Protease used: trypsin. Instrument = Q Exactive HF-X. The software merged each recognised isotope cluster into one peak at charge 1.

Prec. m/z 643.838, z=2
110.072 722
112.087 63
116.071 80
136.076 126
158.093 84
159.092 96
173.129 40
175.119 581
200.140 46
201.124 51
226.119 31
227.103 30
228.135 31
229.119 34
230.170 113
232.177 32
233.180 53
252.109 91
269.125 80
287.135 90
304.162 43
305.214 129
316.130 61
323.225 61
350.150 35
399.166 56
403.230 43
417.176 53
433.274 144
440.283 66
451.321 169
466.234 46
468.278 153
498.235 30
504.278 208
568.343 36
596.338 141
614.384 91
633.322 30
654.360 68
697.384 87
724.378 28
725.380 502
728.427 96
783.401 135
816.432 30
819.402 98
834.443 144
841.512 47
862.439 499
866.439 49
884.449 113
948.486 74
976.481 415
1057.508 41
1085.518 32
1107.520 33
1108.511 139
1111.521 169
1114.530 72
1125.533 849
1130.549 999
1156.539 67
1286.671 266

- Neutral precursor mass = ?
  With 1.00728 as the proton mass, (m/z − 1.00728) × 2 = 1285.661 Da.

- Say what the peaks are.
  175.119,y_1
304.162,y_2
403.230,y_3
504.278,y_4
633.322,y_5
819.402,y_6
468.278,b_1
654.360,b_2
783.401,b_3
884.449,b_4
158.093,y_1-NH3
287.135,y_2-NH3
866.439,b_4-H2O
440.283,a_1
1286.671,precursor
399.166,internal WET-H2O
417.176,internal WET
112.087,imm. R-NH3
136.076,imm. Y
159.092,imm. W
305.214,whole tag

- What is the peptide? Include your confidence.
  [TMTpro]-YWETVER [0.99]

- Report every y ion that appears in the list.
  y1, y2, y3, y4, y5 and y6.

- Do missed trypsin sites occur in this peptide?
  No.

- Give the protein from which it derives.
  Acetyl-coenzyme A synthetase 2-like, mitochondrial (ACSS1, Q9NUB1), residues 372 to 378.

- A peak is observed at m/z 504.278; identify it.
  The annotation at m/z 504.278 is y_4, which stands for the last 4 residues (TVER), charge 1+.